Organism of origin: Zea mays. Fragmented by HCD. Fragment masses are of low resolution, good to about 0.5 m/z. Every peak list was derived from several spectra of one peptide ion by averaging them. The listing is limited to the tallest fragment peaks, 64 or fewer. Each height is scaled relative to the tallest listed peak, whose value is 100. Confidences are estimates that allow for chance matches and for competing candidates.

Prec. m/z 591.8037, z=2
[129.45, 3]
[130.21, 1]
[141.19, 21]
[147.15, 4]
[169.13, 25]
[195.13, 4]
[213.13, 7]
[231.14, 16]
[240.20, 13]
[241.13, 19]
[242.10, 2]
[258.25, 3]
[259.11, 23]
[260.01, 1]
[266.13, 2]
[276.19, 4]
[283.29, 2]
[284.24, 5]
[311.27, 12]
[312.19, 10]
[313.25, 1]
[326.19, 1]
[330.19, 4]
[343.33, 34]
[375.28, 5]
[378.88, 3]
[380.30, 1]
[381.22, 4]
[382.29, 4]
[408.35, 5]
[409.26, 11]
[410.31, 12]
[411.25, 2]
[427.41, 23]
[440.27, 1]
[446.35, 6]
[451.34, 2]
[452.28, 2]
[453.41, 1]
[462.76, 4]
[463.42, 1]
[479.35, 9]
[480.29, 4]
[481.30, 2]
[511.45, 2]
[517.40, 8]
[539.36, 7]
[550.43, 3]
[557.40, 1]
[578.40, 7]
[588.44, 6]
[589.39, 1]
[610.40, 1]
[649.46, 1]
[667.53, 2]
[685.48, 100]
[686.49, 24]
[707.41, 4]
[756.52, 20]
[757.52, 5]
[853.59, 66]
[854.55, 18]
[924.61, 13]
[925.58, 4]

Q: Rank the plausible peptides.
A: EEAPAPAAAVEK 99%

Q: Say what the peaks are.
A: 685.48 y7; 853.59 y9; 343.33 y7^2; 686.49 y7 isotope; 259.11 b2; 427.41 b4 or y9^2; 756.52 y8; 241.13 b2-H2O; 854.55 y9 isotope; 231.14 a2; 924.61 y10; 409.26 b4-H2O; 517.40 y5; 588.44 y6; 446.35 y4; 375.28 y3; 757.52 y8 isotope; 330.19 b3; 462.76 y10^2; 147.15 y1; 925.58 y10 isotope; 276.19 y2; 258.25 y2-H2O; 378.88 y8^2; 667.53 y7-H2O; 589.39 y6 isotope

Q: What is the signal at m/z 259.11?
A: For m/z 259.11, the assignment is b2: the first 2 residues (EE), charge 1+.

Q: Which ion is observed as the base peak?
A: m/z 685.48, ion y7, the last 7 residues (PAAAVEK), charge 1+.